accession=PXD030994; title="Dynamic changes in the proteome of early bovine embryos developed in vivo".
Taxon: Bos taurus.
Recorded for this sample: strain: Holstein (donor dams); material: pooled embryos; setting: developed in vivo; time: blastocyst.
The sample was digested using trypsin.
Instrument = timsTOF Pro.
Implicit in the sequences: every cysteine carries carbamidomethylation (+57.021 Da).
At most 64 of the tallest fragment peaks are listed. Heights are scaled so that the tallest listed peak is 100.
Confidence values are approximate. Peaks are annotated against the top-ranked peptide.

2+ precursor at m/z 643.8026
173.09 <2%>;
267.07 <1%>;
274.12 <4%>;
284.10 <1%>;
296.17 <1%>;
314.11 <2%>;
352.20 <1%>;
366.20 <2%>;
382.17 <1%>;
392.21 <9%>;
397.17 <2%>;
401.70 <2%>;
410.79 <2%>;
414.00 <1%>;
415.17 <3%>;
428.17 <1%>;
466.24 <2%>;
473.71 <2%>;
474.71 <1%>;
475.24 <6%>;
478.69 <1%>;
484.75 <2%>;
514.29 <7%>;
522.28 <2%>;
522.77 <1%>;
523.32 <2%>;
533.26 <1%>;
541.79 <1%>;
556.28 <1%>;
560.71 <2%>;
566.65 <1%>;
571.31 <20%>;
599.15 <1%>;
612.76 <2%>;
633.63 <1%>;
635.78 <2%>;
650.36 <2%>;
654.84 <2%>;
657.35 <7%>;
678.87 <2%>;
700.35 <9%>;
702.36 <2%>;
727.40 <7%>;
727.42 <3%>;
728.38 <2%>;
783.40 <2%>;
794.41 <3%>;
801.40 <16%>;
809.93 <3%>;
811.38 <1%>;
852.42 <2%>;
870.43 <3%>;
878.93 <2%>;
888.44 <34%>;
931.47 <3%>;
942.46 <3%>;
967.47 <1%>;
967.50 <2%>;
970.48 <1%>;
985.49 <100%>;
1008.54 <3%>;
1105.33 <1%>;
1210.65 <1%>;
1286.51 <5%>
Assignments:
m/z 514.29: y4
m/z 571.31: y5 +G
m/z 700.35: y6 +E
m/z 801.40: y7 +T
m/z 888.44: y8 +S
m/z 985.49: y9 +P
m/z 783.40: y7-18
m/z 392.21: y7-18^2
m/z 870.43: y8-18
m/z 967.47: y9-18
m/z 284.10: b2-18
m/z 274.12: a2
Possible identities:
* DWPSTEGPIER [near certain, 99%]
Mods: none; Molecular formula: C56H83N15O20; Precursor mass error: -2.5 ppm; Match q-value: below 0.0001; Protein: NLR family pyrin domain containing 14 (NLRP14, A0A3Q1LRH3); Residues: 237-247; Species: Bos taurus; Neutral mass: 1285.591 Da; Order not fixed by the main ion series: D1-W2, P8-R11